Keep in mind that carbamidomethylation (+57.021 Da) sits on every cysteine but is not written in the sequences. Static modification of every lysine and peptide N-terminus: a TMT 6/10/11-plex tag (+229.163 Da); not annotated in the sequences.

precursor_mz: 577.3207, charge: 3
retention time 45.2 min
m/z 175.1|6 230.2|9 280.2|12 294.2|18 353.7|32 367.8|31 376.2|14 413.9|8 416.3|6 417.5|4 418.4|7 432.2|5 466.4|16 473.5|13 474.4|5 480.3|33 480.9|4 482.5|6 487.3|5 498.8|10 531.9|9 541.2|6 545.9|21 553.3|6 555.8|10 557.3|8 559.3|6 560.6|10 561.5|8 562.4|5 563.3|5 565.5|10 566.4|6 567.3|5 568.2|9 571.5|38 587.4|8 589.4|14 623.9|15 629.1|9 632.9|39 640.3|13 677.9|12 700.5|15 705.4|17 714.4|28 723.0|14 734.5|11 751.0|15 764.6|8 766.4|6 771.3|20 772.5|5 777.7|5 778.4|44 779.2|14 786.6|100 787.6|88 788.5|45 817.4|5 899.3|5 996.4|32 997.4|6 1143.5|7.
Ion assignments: 175.1 -> y_1, 466.4 -> y_3, 553.3 -> y_4, 640.3 -> y_5, 771.3 -> y_6, 899.3 -> y_7, 996.4 -> y_8, 498.8 -> y_8^2+, 1143.5 -> y_9, 587.4 -> b_1, 294.2 -> b_1^2+, 734.5 -> b_2, 367.8 -> b_2^2+, 416.3 -> b_3^2+, 480.3 -> b_4^2+, 545.9 -> b_5^2+, 589.4 -> b_6^2+, 632.9 -> b_7^2+, 714.4 -> b_8^2+, 778.4 -> b_9^2+, 563.3 -> y_9-H2O^2+, 623.9 -> b_7-H2O^2+, 705.4 -> b_8-H2O^2+, 559.3 -> a_1, 571.5 -> p-H2O^3+, 772.5 -> y_6 iso1, 997.4 -> y_8 iso1
Putative IDs:
  KFPQMSSYQR | 99%
PTMs: only the fixed ones; Matched intensity: 46%; Cleavages seen: 9 of 9; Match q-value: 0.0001; Precursor neutral mass: 1728.940 Da; Stretches of unproven order: none

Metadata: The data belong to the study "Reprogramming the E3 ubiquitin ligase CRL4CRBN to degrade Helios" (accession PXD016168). The analysed material came from Homo sapiens. Sample details: run type: fraction series; strain: Jurkat; material: cells; health: T-cell acute lymphoblastic leukemia cell line; time: 4 hours; tmt channels: vehicle (DMSO) x3, ALV1 1 µM, ALV2 1 µM; fraction: 6. Enzyme used for proteolysis: trypsin. Note that the data were acquired on Orbitrap Fusion Lumos with CID fragmentation. The fragment scans are low resolution (about ±0.5 m/z).